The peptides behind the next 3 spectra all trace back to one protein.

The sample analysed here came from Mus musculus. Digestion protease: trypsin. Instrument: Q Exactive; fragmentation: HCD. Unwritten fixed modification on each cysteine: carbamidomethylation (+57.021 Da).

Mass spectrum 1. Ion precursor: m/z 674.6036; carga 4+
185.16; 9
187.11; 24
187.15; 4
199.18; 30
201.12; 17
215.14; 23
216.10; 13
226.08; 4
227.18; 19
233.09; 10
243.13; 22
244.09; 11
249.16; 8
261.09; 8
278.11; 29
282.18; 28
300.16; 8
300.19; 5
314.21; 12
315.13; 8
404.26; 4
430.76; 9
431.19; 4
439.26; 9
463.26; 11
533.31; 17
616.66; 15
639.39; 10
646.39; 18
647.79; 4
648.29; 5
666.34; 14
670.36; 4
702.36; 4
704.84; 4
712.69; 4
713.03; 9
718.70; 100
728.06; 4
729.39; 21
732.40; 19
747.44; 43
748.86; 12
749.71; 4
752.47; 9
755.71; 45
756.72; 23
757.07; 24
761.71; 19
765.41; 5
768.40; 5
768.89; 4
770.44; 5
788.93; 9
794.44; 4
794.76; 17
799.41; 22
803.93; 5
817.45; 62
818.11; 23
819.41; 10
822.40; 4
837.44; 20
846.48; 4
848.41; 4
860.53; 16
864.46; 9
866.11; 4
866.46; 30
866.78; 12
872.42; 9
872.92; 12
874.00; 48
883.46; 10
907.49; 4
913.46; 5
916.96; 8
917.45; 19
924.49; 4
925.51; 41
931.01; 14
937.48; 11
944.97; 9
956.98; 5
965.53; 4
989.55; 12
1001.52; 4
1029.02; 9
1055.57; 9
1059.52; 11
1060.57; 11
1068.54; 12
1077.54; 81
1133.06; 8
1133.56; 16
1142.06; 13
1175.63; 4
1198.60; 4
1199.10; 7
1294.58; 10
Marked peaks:
ion	m/z
y_19+++	718.70
y_19++	1077.54
y_6	747.44
b_3-H2O	282.18
b_2	187.11
y_21+++	799.41
y_20+++	761.71
y_5	646.39
y_4	533.31
y_7	860.53
y_20-NH3++	1133.56
y_20++	1142.06
internal SII	314.21
y_19-H2O++	1068.54
y_8	989.55
y_15++	883.46
y_14++	819.41
y_18++	1029.02
y_7++	430.76
y_20-H2O++	1133.06
y_21++ isotope	1199.10
b_3	300.19
b_8-H2O	765.41
y_16++	956.98
y_13++	768.89
y_23+++	866.11
y_10	1175.63
y_21++	1198.60
y_3	404.26
Match: VSIIEPGSFKTEMTDAELTIERTK
Estimated probability: 99%

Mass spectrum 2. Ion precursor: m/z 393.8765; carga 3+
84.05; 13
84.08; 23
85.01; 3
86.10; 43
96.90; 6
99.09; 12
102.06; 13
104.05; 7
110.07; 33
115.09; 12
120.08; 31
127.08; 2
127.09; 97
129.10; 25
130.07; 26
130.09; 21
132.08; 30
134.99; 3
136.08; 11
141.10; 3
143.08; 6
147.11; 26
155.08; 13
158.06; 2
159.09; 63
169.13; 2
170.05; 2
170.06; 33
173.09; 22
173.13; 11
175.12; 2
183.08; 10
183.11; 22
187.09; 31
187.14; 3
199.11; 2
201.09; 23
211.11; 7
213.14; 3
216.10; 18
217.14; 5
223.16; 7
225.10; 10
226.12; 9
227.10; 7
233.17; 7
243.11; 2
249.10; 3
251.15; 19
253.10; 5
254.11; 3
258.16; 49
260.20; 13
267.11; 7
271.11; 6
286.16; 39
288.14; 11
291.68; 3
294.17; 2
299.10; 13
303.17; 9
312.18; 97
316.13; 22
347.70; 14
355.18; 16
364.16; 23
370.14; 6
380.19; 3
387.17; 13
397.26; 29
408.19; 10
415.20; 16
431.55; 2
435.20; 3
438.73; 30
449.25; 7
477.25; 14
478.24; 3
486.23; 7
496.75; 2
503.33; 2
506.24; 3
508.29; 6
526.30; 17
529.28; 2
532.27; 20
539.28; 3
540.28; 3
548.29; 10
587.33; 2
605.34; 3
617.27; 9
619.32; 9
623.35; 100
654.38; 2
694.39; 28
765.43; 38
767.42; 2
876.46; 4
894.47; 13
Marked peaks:
ion	m/z
y_5	623.35
y_5++	312.18
Imm-W	159.09
a_2	258.16
Imm-L/I	86.10
b_2	286.16
y_7	765.43
Imm-H	110.07
y_8-H2O++	438.73
y_3	397.26
y_6	694.39
y_1	147.11
y_1-H2O	129.10
internal EA	201.09
Imm-K-NH3	84.08
internal PEH	364.16
internal EA-CO	173.09
internal WE	316.13
y_1-NH3	130.09
y_9-NH3++	532.27
internal HI	251.15
y_4	526.30
b_3	415.20
internal PEHI	477.25
y_6++	347.70
internal WEA	387.17
y_2	260.20
y_8	894.47
Imm-E-H2O	84.05
Imm-E	102.06
internal AA-CO	115.09
internal WE-CO	288.14
internal EA-H2O	183.08
y_5-H2O++	303.17
internal PE	227.10
internal EH	267.11
b_4	486.23
internal HI-CO	223.16
internal AA	143.08
y_4-H2O	508.29
y_8-H2O	876.46
internal EHI	380.19
y_5-H2O	605.34
internal EH-H2O	249.10
internal APEH	435.20
internal PE-CO	199.11
Match: VWEAAPEHIK
Estimated probability: 99%

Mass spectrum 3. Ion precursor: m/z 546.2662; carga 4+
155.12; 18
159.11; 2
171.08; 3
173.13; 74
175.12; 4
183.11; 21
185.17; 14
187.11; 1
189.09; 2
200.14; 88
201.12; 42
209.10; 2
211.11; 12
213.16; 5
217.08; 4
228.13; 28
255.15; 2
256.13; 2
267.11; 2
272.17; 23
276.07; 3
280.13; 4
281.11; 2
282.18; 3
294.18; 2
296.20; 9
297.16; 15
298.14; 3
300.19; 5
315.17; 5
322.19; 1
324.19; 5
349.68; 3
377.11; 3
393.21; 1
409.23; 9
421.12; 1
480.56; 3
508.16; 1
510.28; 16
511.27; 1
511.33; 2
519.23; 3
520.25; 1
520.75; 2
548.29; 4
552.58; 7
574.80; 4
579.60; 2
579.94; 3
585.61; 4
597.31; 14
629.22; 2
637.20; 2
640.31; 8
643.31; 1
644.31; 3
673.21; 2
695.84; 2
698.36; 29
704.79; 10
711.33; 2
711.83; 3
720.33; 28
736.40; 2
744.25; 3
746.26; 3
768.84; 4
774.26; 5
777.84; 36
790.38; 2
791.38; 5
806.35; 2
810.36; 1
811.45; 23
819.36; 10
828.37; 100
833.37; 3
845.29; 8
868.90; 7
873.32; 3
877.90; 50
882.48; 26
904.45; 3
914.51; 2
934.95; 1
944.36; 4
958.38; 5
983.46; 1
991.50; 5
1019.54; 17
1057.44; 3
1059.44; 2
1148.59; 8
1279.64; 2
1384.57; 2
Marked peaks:
ion	m/z
y_14++	828.37
a_2	200.14
internal LS-CO	173.13
y_15++	877.90
internal LS	201.12
y_13++	777.84
y_6	698.36
y_12++	720.33
b_2	228.13
y_8	882.48
y_2	272.17
y_7	811.45
internal LS-H2O	183.11
y_9	1019.54
y_4	510.28
b_3-H2O	297.16
internal LV-CO	185.17
y_5	597.31
b_2-NH3	211.11
y_14-H2O++	819.36
y_3	409.23
y_10	1148.59
y_11++	640.31
y_15-H2O++	868.90
y_14+++	552.58
internal LV	213.16
internal SLV	300.19
b_3	315.17
internal TD	217.08
y_10++	574.80
y_1	175.12
y_13-H2O++	768.84
y_15+++	585.61
internal TDC	377.11
internal DC	276.07
internal SLV-H2O	282.18
b_3-NH3	298.14
internal TS-H2O	171.08
y_6++	349.68
y_12+++	480.56
internal TS	189.09
internal HA	209.10
internal EH	267.11
y_2-NH3	255.15
y_12-H2O++	711.33
internal HAL	322.19
internal TDCM	508.16
internal CME	421.12
Match: NLSLVTDCMEHALTSTHPR
Estimated probability: 99%

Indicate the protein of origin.
17-beta-hydroxysteroid dehydrogenase type 6 (Hsd17b6, Q9R092).

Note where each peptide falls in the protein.
VSIIEPGSFKTEMTDAELTIERTK (201-224), VWEAAPEHIK (226-235), NLSLVTDCMEHALTSTHPR (260-278).

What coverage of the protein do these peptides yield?
covered=53; length=317 residues; coverage=17%